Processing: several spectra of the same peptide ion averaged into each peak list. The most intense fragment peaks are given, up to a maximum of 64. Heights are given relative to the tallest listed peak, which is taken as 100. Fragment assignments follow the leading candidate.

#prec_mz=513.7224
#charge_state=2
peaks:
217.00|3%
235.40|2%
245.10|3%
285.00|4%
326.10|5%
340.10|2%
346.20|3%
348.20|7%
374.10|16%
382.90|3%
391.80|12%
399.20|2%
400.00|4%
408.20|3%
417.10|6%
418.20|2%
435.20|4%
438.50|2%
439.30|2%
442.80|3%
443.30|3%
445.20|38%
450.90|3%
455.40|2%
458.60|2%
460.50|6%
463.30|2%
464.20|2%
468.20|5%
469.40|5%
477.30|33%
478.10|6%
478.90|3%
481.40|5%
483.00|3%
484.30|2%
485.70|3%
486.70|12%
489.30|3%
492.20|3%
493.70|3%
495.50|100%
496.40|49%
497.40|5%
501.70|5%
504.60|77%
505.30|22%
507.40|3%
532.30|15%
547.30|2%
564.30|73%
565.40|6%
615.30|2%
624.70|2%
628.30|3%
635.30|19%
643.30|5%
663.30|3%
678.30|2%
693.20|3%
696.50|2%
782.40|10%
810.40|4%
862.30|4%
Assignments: 504.60 [prec-H2O^2], 564.30 [y5], 445.20 [b4-H2O], 477.30 [y4], 635.30 [y6], 374.10 [b3-H2O], 532.30 [b5-H2O], 391.80 [y7^2], 782.40 [y7], 348.20 [y3], 565.40 [y5+i], 478.10 [y4+i], 862.30 [b8-H2O], 435.20 [a4], 245.10 [b2], 547.30 [y5-NH3], 463.30 [b4]
Shortlist: {"EDFASENSK": "99%"}
Modified residues: none | Cleavages seen: 5 of 8 | Taxon: Schizosaccharomyces pombe | Order taken from the database: E1-D2, N7-K9

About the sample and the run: In terms of species, the sample is from Schizosaccharomyces pombe. How were the ions fragmented? By CID. Fragment tolerance: 0.5 m/z.